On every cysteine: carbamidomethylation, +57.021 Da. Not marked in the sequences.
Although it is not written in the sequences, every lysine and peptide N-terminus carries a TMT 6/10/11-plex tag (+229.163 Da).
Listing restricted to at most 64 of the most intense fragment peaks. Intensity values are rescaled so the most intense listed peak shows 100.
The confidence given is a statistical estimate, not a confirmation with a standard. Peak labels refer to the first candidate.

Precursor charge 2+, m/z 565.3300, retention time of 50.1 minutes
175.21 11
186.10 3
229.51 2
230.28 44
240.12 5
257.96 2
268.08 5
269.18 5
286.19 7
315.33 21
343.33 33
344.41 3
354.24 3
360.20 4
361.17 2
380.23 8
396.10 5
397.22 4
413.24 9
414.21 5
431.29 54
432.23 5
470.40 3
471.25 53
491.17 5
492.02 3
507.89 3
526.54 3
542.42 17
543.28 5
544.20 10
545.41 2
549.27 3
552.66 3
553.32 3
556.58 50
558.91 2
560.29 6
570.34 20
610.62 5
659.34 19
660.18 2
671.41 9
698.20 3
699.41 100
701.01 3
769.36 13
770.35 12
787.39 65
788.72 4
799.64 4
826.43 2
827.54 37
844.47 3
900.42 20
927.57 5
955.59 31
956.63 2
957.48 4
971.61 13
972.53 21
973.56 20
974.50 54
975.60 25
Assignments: 175.21 -> y1 | 431.29 -> y3 | 560.29 -> y4 | 659.34 -> y5 | 787.39 -> y6 | 343.33 -> b1 | 471.25 -> b2 | 570.34 -> b3 | 699.41 -> b4 | 827.54 -> b5 | 955.59 -> b6 | 286.19 -> y2-NH3 | 413.24 -> y3-H2O | 769.36 -> y6-H2O | 553.32 -> b3-NH3 | 315.33 -> a1 | 542.42 -> a3 | 671.41 -> a4 | 927.57 -> a6 | 556.58 -> prec-H2O 2+ | 432.23 -> y3 M+1 | 660.18 -> y5 M+1 | 956.63 -> b6 M+1
Peptide: IQVEQQR 99%
Chemical formula: C45[13C]4H85N14[15N]O15
Monoisotopic mass: 1128.6454 Da
Intensity explained: 63%
Bond coverage: 6 of 6
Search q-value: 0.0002
Source protein: Coiled-coil domain-containing protein 22 homolog (PAPYR_5025, A0ABQ8UIC3)
Residues: 544-550

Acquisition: The sample was taken from Paratrimastix pyriformis. The sample: material: cells; tmt channels: differential centrifugation subcellular fractions (LOPIT). Cleavage enzyme: trypsin. The spectra come from Orbitrap Fusion, and fragmentation was by CID. Fragment tolerance: 0.5 m/z.